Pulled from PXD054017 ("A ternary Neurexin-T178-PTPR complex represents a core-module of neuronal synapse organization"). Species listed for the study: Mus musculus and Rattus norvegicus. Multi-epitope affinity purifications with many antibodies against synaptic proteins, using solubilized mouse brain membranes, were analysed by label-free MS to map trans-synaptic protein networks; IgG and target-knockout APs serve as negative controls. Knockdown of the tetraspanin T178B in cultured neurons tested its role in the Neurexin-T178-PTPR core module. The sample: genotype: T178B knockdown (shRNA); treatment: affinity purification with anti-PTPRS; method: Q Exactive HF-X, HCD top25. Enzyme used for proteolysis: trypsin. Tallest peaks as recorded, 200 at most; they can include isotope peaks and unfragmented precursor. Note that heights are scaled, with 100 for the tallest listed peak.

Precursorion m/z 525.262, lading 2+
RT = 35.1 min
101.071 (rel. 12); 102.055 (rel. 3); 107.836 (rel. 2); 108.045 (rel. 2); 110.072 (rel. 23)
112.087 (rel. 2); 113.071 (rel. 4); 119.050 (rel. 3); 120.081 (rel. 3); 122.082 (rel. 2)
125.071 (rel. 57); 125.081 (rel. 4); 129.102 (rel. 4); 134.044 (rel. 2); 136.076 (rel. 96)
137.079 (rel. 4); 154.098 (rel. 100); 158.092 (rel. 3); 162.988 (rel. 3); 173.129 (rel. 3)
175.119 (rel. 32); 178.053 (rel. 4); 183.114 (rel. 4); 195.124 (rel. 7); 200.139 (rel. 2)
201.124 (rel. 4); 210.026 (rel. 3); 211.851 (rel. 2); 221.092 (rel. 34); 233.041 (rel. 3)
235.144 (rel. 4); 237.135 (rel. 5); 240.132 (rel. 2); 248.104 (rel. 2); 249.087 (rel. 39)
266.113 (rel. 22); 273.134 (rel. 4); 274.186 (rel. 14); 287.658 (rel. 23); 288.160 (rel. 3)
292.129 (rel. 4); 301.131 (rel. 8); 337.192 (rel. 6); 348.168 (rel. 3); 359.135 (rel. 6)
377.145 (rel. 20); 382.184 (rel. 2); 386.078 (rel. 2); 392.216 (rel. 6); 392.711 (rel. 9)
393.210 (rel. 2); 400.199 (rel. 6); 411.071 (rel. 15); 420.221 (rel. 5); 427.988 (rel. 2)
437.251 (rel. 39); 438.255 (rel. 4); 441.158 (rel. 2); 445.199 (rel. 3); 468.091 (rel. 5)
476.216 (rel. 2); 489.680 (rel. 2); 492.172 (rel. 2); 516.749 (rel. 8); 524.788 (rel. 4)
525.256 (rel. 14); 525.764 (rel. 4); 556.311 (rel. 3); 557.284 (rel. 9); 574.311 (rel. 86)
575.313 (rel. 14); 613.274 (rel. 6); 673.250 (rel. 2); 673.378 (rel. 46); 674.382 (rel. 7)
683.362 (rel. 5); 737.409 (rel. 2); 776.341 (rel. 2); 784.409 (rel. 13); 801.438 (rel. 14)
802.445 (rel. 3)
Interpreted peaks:
mz,ion
101.071,Imm-Q
110.072,Imm-H
112.087,Imm-R-NH3
136.076,Imm-Y
137.079,Imm-Y M+1
158.092,y1-NH3
175.119,y1
221.092,a2
237.135,int. VH
249.087,b2
273.134,int. HY-CO
274.186,y2
287.658,y4++
288.160,y4++ M+1
292.129,int. YQ
301.131,int. HY
337.192,y5++
359.135,b3-H2O
377.145,b3
392.711,y6-NH3++
393.210,y6-NH3++ M+1
400.199,int. VHY
420.221,y3-NH3
437.251,y3
438.255,y3 M+1
476.216,b4
516.749,precursor-NH3++
557.284,y4-NH3
574.311,y4
575.313,y4 M+1
613.274,b5
673.378,y5
674.382,y5 M+1
776.341,b6
784.409,y6-NH3
801.438,y6
802.445,y6 M+1
Candidate sequences:
- (+27.99)-GYQVHYVR (prob. 0.85)
- anything else (prob. 0.15)
Chemical formula: C48H68N14O13
Monoisotopic mass: 1048.5090 Da
Intensity explained: 65%
Backbone bonds with an ion: 6 of 7
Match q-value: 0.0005
Measured neutral mass: 1048.509 Da
Residues whose order the peaks leave open: G1-Y2